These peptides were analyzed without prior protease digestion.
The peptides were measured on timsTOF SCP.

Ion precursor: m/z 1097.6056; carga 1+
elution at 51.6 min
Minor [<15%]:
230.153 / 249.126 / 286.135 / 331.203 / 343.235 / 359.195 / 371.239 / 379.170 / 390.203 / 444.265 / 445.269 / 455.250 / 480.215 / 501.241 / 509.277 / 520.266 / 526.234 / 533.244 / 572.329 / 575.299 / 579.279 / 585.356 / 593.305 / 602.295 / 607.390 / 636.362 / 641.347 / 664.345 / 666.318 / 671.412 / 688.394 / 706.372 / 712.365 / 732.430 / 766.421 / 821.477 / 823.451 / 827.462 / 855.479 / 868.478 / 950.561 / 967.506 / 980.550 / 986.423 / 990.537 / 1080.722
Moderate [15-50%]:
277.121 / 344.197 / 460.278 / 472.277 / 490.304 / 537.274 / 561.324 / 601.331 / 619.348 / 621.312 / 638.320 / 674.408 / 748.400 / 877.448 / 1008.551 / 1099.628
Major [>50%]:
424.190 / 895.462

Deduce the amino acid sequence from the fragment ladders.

The 1+ precursor at m/z 1097.6056 corresponds to a neutral mass of 1096.598 Da.

y ladder, starting at 19.018 for water plus a proton, read from the C-terminus:
y? 460.278: +441.260 = a gap of unknown composition
y? 561.324: +101.046 = T
y? 674.408: +113.084 = L/I
y? 821.477: +147.069 = F
Remaining mass between the last y ion and MH+: 276.13 = perhaps E + F, or L/I + Y (order unknown)

b series | from N-terminus | start H+ (1.007):
b2 277.121: +276.114 = perhaps E + F (order unknown)
b3 424.190: +147.069 = F
b4 537.274: +113.084 = L/I
b5 638.320: +101.046 = T
b6 766.421: +128.101 = K
b7 895.462: +129.041 = E
b8 1008.551: +113.089 = L/I
MH+ minus water minus the last b ion: 71.04 = A

Putting the steps together: [gap 276.114]FLTKELA. This is not a full sequence. L = Leu or Ile.

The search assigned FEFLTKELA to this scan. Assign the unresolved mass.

276.114 = FE (calculated 276.111)
Whole peptide: calculated 1096.580 Da, measured 1096.598.

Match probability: 99%
Assignments: 895.46 -> b7; 424.19 -> b3; 472.28 -> internal LTKE; 877.45 -> b7-H2O; 748.40 -> b6-H2O; 638.32 -> b5; 460.28 -> y4; 561.32 -> y5; 1008.55 -> b8; 277.12 -> b2; 537.27 -> b4; 490.30 -> internal FLTK; 674.41 -> y6; 230.15 -> internal TK; 509.28 -> a4; 249.13 -> a2; 821.48 -> y7; 766.42 -> b6; 343.24 -> internal LTK; 980.55 -> a8; 390.20 -> internal EFL; 359.20 -> internal TKE; 990.54 -> b8-H2O